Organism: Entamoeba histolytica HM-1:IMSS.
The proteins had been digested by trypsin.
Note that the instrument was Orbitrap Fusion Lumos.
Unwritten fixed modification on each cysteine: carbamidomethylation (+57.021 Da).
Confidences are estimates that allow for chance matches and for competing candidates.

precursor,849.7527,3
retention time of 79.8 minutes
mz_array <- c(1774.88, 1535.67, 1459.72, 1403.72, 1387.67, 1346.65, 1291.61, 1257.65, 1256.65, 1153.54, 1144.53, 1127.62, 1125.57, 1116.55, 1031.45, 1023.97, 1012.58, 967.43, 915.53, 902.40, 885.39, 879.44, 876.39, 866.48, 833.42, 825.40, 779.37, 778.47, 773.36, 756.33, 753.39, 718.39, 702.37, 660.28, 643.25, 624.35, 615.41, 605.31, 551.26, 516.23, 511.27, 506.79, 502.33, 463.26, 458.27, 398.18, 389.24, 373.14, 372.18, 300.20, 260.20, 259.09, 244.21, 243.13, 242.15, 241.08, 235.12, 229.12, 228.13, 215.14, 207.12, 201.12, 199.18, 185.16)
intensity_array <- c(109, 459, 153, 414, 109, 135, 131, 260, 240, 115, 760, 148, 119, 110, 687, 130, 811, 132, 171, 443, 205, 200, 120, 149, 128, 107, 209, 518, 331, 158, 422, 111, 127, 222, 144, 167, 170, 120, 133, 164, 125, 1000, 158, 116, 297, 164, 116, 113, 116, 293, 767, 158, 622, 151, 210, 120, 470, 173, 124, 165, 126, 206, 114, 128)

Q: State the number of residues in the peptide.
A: Residue count: 20.

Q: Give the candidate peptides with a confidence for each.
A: KNECQIEEIFEDPHYLLELK [firm, 99%]

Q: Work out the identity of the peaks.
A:
internal-PH-CO	207.12
internal-IE-CO	215.14
internal-PH	235.12
internal-EE-H2O	241.08
internal-QI	242.15
internal-IE	243.13
internal-EE	259.09
y2	260.20
b3	372.18
y3	389.24
internal-PHY	398.18
y7++	458.27
y4	502.33
y8++	506.79
internal-PHYL	511.27
b8++	516.23
y5	615.41
internal-PHYLL	624.35
b5-NH3	643.25
b5	660.28
y11++	702.37
internal-PHYLLE	753.39
b6-NH3	756.33
b6	773.36
y6	778.47
b14-H2O++	876.39
y14-NH3++	879.44
b14++	885.39
b7	902.40
y7	915.53
y8	1012.58
b8	1031.45
y9	1127.62
b9	1144.53
y10	1256.65
y10 isotope	1257.65
b10	1291.61
y11	1403.72
b12	1535.67
y14	1774.88

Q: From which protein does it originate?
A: Uncharacterized protein (EHI_015230, C4M0W1), residues 22 to 41.